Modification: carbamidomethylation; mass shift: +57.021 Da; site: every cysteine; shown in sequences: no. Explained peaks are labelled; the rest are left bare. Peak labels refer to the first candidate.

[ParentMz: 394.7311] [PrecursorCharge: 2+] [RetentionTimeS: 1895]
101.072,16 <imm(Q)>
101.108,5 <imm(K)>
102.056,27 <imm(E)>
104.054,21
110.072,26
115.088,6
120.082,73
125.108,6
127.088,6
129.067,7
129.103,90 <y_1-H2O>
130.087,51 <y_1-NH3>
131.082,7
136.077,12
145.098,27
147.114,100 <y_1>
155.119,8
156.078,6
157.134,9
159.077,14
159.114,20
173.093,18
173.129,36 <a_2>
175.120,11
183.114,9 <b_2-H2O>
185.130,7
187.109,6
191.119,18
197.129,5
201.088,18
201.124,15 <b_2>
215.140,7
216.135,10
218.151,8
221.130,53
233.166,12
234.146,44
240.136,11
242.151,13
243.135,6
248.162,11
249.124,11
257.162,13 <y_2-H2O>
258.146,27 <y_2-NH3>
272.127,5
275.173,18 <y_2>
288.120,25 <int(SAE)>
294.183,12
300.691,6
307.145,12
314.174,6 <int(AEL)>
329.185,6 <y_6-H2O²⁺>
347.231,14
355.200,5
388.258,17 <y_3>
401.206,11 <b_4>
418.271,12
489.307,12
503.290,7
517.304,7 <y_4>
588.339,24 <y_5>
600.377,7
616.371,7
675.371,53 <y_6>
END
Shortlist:
1. LSAELQK 0.99
Mods: none; Elemental formula: C34H61N9O12; Calculated mass: 787.4440 Da; Error: +4.7 ppm; Precursor neutral mass: 787.448 Da; Residues the ladder does not order: none

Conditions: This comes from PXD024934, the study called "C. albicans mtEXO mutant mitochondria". The origin of the sample is Candida albicans. Experimental condition: material: isolated mitochondria; extract: FASP trypsin digest. The protein sample was treated with trypsin for digestion. Measured on LTQ Orbitrap Elite (HCD).